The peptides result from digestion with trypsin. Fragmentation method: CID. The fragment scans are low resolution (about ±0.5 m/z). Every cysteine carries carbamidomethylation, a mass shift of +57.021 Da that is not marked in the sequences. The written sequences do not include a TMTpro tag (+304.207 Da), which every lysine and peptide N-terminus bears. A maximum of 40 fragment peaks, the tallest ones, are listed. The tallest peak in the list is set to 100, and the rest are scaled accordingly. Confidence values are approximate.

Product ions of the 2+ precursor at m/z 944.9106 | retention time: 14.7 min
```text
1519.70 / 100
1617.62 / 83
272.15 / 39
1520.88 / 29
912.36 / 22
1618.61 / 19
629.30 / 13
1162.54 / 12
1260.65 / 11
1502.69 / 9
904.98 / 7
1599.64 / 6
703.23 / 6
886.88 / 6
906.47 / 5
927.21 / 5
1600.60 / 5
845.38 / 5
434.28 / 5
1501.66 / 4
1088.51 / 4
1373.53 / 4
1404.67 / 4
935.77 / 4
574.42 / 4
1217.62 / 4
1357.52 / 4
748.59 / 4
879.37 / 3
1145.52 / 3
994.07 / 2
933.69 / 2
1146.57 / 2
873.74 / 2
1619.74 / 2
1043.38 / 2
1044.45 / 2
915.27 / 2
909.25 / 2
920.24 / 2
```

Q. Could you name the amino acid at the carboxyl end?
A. R (arginine).

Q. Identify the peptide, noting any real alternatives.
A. {"EAS(ph)ENETDIEDPR": "99%"}

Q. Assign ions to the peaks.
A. 1519.70 (b11-H3PO4), 1617.62 (b11), 272.15 (y2), 1520.88 (b11-H3PO4 iso1), 1618.61 (b11 iso1), 629.30 (y5), 1162.54 (b8-H3PO4), 1260.65 (b8), 1502.69 (b10), 1599.64 (b11-H2O), 703.23 (b4-H3PO4), 845.38 (y7), 434.28 (b1), 1088.51 (y9), 1373.53 (b9), 1404.67 (b10-H3PO4), 574.42 (b3-H3PO4), 1217.62 (y10), 1357.52 (y12-H3PO4), 1145.52 (b7), 1146.57 (b7 iso1), 1044.45 (b6), 915.27 (b5)

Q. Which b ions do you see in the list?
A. b1, b5, b6, b7, b8, b9, b10 and b11.

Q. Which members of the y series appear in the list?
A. y2, y5, y7, y9 and y10.